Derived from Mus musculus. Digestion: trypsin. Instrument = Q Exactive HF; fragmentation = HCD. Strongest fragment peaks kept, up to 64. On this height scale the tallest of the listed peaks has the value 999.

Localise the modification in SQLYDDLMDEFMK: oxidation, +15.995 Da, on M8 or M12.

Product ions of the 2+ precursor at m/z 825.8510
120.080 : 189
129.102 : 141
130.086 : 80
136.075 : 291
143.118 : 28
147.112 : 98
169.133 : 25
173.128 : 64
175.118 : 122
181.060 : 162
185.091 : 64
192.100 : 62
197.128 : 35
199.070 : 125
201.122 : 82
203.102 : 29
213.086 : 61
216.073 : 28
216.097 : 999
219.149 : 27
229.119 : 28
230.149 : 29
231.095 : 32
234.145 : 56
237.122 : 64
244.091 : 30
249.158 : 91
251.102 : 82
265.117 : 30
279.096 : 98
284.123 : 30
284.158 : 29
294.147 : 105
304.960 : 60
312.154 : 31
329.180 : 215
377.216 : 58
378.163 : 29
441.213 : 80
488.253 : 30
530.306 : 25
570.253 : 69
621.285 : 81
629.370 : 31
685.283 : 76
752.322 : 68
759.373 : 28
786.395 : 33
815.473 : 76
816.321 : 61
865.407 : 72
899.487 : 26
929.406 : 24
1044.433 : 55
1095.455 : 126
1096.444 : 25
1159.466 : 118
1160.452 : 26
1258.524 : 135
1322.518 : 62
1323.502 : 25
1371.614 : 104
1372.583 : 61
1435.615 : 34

The site is M12, and the peptide is written SQLYDDLMDEFM[Oxidation]K. When tested against y2 at 294.147, y3 at 441.213 and y5 at 685.283, the placement at M12 holds and the placement at M8 does not.

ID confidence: confident
Identified fragments: 216.10 b2; 136.08 imm. Y; 329.18 b3; 120.08 imm. F; 129.10 y1-H2O; 1258.52 y10-CH4SO; 1095.46 y9-CH4SO; 199.07 b2-NH3; 1159.47 y9; 294.15 y2; 1371.61 y11-CH4SO; 147.11 y1; 279.10 int YD; 251.10 int YD-CO; 201.12 int DL-CO; 621.29 y5-CH4SO; 441.21 y3; 130.09 y1-NH3; 685.28 y5; 865.41 y7-CH4SO; 570.25 y4; 752.32 y6-CH4SO; 1322.52 y10; 816.32 y6; 377.22 y3-CH4SO; 1044.43 y8; 1435.62 y11; 312.15 b3-NH3; 230.15 y2-CH4SO; 229.12 int DL; 929.41 y7